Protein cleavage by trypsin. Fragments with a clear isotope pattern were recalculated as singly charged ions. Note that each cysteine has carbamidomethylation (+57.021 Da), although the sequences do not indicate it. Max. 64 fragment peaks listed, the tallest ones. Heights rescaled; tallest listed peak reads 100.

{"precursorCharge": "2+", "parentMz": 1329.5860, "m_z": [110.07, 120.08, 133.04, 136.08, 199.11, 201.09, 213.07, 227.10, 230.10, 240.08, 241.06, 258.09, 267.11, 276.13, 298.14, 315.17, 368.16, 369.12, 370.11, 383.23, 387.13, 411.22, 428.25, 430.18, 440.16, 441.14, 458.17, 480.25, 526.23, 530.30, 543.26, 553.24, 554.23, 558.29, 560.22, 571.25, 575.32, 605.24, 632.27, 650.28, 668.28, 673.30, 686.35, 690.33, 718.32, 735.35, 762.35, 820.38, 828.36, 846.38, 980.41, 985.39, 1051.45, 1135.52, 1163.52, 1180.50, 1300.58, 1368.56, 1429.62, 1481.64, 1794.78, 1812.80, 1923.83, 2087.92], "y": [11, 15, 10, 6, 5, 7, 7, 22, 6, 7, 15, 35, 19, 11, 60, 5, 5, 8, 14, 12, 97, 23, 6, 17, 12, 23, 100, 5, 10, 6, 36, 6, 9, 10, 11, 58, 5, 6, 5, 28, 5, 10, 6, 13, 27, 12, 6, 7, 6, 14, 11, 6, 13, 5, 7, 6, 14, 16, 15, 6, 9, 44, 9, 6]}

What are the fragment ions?
650.28 is y5, 820.38 is y7, 980.41 is y8, 1051.45 is y9, 1180.50 is y10, 1368.56 is y12, 1481.64 is y13, 1812.80 is y16, 2087.92 is y18, 258.09 is b2, 387.13 is b3, 458.17 is b4, 571.25 is b5, 718.32 is b6, 846.38 is b7, 632.27 is y5-H2O, 1794.78 is y16-H2O, 1923.83 is y17-NH3, 240.08 is b2-H2O, 369.12 is b3-H2O, 440.16 is b4-H2O, 553.24 is b5-H2O, 133.04 is a1, 230.10 is a2, 430.18 is a4, 543.26 is a5, 690.33 is a6, 199.11 is int PE-CO, 201.09 is int EA, 227.10 is int PE, 267.11 is int HE, 276.13 is int FQ, 298.14 is int PEA, 368.16 is int HET, 411.22 is int PEAL, 558.29 is int PEALF, 686.35 is int PEALFQ, 110.07 is H immonium, 120.08 is F immonium, 136.08 is Y immonium

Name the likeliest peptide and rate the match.
CPEALFQPSFLGMEACGIHETTY 0.99

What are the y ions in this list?
y5, y7, y8, y9, y10, y12, y13, y16 and y18.

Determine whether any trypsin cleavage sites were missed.
It has none.

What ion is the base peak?
What appears at m/z 458.17 is b4, namely the first 4 residues (CPEA), charge 1+.